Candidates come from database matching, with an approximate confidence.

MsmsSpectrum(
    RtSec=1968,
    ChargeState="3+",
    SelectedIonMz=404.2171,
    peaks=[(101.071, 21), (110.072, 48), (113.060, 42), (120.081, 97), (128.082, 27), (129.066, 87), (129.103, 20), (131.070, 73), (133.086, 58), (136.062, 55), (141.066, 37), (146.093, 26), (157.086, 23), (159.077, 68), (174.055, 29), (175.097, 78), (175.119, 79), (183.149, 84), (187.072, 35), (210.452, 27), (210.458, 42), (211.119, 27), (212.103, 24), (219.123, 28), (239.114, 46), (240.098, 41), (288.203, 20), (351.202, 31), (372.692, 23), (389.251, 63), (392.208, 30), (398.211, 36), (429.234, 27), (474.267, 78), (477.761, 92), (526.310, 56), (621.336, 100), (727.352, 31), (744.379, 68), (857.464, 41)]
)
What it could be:
1. QQPIW(+31.99)HTLR 0.90
PTMs: dioxidation on W5; Formula: C54H83N17O15; Backbone bonds with an ion: 7 of 8; Order not fixed by the main ion series: none
Assigned peaks:
m/z 101.071: a1
m/z 110.072: immonium H
m/z 175.119: y1
m/z 239.114: b2-H2O
m/z 240.098: b2-NH3
m/z 288.203: y2
m/z 372.692: y5 2+
m/z 389.251: y3
m/z 398.211: precursor-H2O 3+
m/z 429.234: y6 2+
m/z 477.761: y7 2+
m/z 526.310: y4
m/z 727.352: y5-NH3
m/z 744.379: y5
m/z 857.464: y6

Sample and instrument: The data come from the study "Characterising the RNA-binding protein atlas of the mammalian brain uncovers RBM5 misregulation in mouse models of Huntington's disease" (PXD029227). The biological material was derived from Mus musculus. Experimental condition: material: brain hemisphere dissociated cells; genotype: wild type (R6/2 littermate); treatment: not cross-linked; extract: oligo(dT) pull-down of RNA-bound peptides; method: Q Exactive HF, C18 nanoLC, DDA. Enzymatic digestion was performed using trypsin. Ion dissociation was performed by HCD.